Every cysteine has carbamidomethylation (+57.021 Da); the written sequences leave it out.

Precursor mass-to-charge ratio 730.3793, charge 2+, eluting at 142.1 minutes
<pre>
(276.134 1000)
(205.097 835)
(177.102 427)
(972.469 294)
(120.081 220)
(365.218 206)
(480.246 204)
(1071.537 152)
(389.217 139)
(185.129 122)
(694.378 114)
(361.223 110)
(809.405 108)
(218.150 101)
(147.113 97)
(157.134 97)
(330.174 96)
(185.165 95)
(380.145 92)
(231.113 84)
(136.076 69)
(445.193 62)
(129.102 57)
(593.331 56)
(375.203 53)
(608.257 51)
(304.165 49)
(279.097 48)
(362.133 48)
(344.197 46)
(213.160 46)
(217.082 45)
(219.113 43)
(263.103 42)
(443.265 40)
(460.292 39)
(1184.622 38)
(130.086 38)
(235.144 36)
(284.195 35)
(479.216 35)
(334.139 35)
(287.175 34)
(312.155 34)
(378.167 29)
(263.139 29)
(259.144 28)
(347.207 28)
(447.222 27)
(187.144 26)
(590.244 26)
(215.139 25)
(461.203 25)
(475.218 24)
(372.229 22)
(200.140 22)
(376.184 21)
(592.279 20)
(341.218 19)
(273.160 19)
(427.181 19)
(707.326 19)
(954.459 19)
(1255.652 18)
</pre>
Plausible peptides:
#1 GFALVYDTIDFAK (firm, 99%)
Monoisotopic mass: 1458.7395 Da | Intensity explained: 88% | Backbone bonds with an ion: 11 of 12 | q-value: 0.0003 | Neutral mass: 1458.744 Da | Order not fixed by the main ion series: G1-F2
Peaks accounted for: 147.113 y1 | 218.150 y2 | 365.218 y3 | 480.246 y4 | 593.331 y5 | 694.378 y6 | 809.405 y7 | 972.469 y8 | 1071.537 y9 | 1184.622 y10 | 1255.652 y11 | 205.097 b2 | 276.134 b3 | 389.217 b4 | 129.102 y1-H2O | 130.086 y1-NH3 | 200.140 y2-H2O | 347.207 y3-H2O | 954.459 y8-H2O | 177.102 a2 | 361.223 a4 | 157.134 int(AL-CO) | 185.129 int(AL) | 185.165 int(LV-CO) | 187.144 int(TI-CO) | 213.160 int(LV) | 215.139 int(TI) | 217.082 int(DT) | 219.113 int(FA) | 235.144 int(VY-CO) | 263.103 int(DF) | 263.139 int(VY) | 279.097 int(YD) | 284.195 int(ALV) | 334.139 int(DFA) | 362.133 int(YDT-H2O) | 378.167 int(VYD) | 380.145 int(YDT) | 445.193 int(DTID) | 447.222 int(IDFA) | 479.216 int(VYDT) | 120.081 imm. F | 136.076 imm. Y

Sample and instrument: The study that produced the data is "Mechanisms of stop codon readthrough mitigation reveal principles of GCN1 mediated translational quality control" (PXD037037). The study's record names Caenorhabditis elegans and Homo sapiens. The proteins were cleaved with trypsin. Instrument used: Q Exactive HF. Fragmentation used: HCD.